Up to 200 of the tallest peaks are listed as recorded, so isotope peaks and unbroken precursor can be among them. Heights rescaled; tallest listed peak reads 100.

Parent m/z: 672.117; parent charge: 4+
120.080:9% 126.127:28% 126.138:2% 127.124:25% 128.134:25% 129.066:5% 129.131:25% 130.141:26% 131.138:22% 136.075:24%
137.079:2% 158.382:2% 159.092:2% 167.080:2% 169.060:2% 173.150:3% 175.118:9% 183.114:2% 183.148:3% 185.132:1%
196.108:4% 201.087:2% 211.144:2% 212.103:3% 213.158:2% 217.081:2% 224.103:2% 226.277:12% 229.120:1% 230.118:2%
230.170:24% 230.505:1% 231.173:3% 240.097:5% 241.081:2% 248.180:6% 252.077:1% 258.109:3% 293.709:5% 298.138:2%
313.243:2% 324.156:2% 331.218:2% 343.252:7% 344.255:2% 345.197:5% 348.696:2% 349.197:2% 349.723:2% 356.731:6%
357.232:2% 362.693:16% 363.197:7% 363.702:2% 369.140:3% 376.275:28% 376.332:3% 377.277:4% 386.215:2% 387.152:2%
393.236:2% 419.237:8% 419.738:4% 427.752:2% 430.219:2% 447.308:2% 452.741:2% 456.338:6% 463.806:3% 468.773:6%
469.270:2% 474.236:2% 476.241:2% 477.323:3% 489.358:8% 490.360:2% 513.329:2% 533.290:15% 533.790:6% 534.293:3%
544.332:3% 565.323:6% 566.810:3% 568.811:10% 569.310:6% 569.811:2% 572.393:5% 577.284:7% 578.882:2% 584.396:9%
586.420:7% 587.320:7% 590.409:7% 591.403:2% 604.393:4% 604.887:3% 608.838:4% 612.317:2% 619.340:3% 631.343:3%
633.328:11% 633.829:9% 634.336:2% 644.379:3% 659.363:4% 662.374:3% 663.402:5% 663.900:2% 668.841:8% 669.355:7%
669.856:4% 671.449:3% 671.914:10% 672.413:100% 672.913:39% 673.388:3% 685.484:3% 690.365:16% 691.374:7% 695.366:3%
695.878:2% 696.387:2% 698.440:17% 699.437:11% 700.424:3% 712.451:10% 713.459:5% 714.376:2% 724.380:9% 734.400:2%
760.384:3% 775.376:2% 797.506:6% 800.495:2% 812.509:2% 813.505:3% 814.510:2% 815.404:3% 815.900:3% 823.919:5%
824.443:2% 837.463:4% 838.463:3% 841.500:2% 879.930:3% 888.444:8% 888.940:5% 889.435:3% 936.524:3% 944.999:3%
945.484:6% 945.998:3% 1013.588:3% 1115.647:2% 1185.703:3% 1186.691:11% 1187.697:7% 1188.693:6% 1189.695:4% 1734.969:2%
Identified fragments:
175.12 → y1
386.22 → y3
566.81 → y9^2
631.34 → y10^2
695.37 → y11^2
823.92 → y13^2
888.44 → y14^2
343.25 → b1
456.34 → b2
584.40 → b3
698.44 → b4
797.51 → b5
612.32 → y5-17
775.38 → y6-17
815.40 → y13-17^2
879.93 → y14-17^2
369.14 → EQE-18 internal
387.15 → EQE internal
136.08 → imm Y
230.17 → tag ion
126.13 → reporter ion
127.12 → reporter ion
128.13 → reporter ion
129.13 → reporter ion
130.14 → reporter ion
131.14 → reporter ion
137.08 → imm Y iso1
231.17 → tag ion iso1
344.26 → b1 iso1
699.44 → b4 iso1
815.90 → y13-17^2 iso1
888.94 → y14^2 iso1
889.44 → y14^2 iso2
Rank 1: (+229.16)-LLQNVLEQEQEQVLYSRPNR 0.99
Modifications: a TMT 6/10/11-plex tag on the N-terminus
Molecular formula: C114[13C]4H194N33[15N]O37
Calculated monoisotopic mass: 2684.4449 Da
Bonds covered: 12 of 19
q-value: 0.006
Protein: Nesprin-1 (SYNE1, Q8NF91)
Residues: 6312-6331
Protein's organism: Homo sapiens
Precursor neutral mass: 2684.439 Da
Order not shown by the fragments: Q8-E9, Q12-R17, P18-N19

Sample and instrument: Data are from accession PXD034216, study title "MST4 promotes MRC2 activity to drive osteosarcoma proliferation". Sample: Homo sapiens. Peptides were generated by digestion with trypsin. Mass spectrometer: Orbitrap Fusion. Fragmentation method: HCD.